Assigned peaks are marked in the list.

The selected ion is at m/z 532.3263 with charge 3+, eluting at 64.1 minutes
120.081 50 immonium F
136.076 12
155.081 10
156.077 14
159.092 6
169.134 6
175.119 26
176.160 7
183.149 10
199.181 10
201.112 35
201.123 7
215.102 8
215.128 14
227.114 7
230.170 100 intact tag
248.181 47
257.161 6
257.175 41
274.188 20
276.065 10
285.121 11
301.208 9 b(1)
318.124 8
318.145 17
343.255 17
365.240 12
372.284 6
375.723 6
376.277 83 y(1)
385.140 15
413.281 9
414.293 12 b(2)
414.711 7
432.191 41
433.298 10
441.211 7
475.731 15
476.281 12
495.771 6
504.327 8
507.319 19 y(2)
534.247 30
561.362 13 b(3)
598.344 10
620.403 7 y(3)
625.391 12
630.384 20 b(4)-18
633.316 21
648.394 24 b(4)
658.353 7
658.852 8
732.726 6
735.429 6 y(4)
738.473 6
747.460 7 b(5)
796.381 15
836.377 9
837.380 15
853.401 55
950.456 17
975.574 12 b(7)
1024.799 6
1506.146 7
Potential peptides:
1) [TMT6plex]-AIFSVLDLMK[TMT6plex], 99%
Mods: a TMT 6/10/11-plex tag on the N-terminus and a TMT 6/10/11-plex tag on K10; Elemental formula: C69[13C]8H129N13[15N]2O18S; Monoisotopic mass: 1593.9570 Da; Bond coverage: 9 of 9; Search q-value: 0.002; Source protein: T-complex 11 like 1 (Tcp11l1, A0A8I5ZPS2); Location: 214-223; Measured neutral mass: 1593.957 Da; Order not fixed by the main ion series: none

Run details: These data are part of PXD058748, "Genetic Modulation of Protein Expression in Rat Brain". Taxon: Rattus norvegicus. Conditions of this sample: material: whole brain. The digestion used trypsin. Acquisition: HCD on Orbitrap Fusion.